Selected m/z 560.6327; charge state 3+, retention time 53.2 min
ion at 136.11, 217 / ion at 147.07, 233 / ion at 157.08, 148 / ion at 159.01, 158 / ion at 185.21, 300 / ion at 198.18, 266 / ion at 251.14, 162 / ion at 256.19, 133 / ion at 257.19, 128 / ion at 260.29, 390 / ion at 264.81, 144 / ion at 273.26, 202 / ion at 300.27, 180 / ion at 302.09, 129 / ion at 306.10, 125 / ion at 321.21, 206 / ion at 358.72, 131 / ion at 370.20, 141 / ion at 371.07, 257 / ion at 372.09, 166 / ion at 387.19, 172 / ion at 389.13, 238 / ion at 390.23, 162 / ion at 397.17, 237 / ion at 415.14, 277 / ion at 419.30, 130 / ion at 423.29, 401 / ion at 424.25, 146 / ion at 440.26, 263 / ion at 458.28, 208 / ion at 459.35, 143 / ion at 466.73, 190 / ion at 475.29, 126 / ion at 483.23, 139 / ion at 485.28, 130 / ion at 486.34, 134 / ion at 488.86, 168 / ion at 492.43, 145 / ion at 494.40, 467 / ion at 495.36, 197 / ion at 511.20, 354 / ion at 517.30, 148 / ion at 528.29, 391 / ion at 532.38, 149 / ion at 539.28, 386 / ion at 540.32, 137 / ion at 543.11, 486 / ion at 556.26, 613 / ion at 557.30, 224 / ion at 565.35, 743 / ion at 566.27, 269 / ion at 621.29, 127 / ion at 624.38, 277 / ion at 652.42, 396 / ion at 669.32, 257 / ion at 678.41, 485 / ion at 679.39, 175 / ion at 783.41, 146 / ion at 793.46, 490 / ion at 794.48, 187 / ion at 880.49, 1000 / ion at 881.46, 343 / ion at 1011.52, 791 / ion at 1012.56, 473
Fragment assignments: y1 +K (147.07) | y2 +L (260.29) | y3 +Y (423.29) | y4 +A (494.40) | y5 +A (565.35) | y6 +I (678.41) | y7 +D (793.46) | y7++ (397.17) | y8 +S (880.49) | y9 +M (1011.52) | b2 +LA (185.21) | b3 +A (256.19) | b4 +N (370.20) | b5 +W (556.26) | b6 +I (669.32) | b5-NH3 (539.28) | a2 (157.08) | Imm-Y (136.11) | Imm-W (159.01) | y3 13C (424.25) | y4 13C (495.36) | b5-NH3 13C (540.32) | b5 13C (557.30) | y5 13C (566.27) | y6 13C (679.39) | y7 13C (794.48) | y8 13C (881.46) | y9 13C (1012.56)
Peptide call: LAANWIMSDIAAYLK
Probability correct: 0.99
Lower-ranked matches: none in contention
Modifications: none
Monoisotopic mass: 1678.8753 Da
Precursor error: +0.6 ppm
Share of listed intensity explained: 58%
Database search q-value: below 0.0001
Protein: Glutamyl-tRNA(Gln) amidotransferase subunit B, chloroplastic/mitochondrial (GATB, Q9FV81)
Residues: 413-427
Organism: Arabidopsis thaliana
Residues whose order the peaks leave open: L1-A2

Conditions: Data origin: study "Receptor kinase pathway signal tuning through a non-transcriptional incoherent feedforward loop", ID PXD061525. The sample was sourced from Arabidopsis thaliana. Conditions of this sample: treatment: CLE45 peptide; material: roots; dose: 20 nM; time: 3 h treatment; extract: anti-GFP immunoprecipitate, gel lane 15-250 kDa. Digestion of the proteins employed trypsin. The instrument used was Orbitrap Fusion. Low-resolution MS/MS; allow 0.5 m/z on fragment masses.